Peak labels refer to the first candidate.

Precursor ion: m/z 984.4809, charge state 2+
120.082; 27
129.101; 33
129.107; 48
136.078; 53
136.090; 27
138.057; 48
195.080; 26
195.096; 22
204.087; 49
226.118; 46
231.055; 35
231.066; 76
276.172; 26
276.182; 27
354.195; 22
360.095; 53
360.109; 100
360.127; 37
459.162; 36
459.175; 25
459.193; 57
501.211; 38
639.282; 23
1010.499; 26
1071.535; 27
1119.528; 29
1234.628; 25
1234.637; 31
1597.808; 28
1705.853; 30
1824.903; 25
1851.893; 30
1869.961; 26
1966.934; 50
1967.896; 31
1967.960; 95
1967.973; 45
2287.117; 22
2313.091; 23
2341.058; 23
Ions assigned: 1071.535 is y10, 1234.628 is y11 +Y, 231.066 is b2 +DD, 360.109 is b3 +E, 459.175 is b4 +V, 1010.499 is b8, 1967.973 is p, 120.082 is immonium F, 136.078 is immonium Y
Best match: DDEVFKYLAKAYASNHP
Estimated confidence: good, 90%
Modifications: none
Backbone bonds with an ion: 6 of 16
Organism: Homo sapiens
Precursor neutral mass: 1966.947 Da
Order not fixed by the main ion series: F5-K6, A9-P17

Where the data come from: The analysed material came from Homo sapiens. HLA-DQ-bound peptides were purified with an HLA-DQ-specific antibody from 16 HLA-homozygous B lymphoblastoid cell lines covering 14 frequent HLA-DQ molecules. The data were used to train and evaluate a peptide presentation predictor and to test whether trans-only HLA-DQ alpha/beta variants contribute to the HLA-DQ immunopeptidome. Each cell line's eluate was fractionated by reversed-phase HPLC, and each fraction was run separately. The sample: run type: fraction series; strain: IHW09072; material: HLA-homozygous B lymphoblastoid cells; medium: RPMI with 15% fetal bovine serum and sodium pyruvate; extract: HLA-DQ-bound peptides (SPVL3 antibody affinity eluate); fraction: RP-HPLC fraction 24. No digest: the peptides were measured without adding a protease. The spectra were recorded on TripleTOF 5600.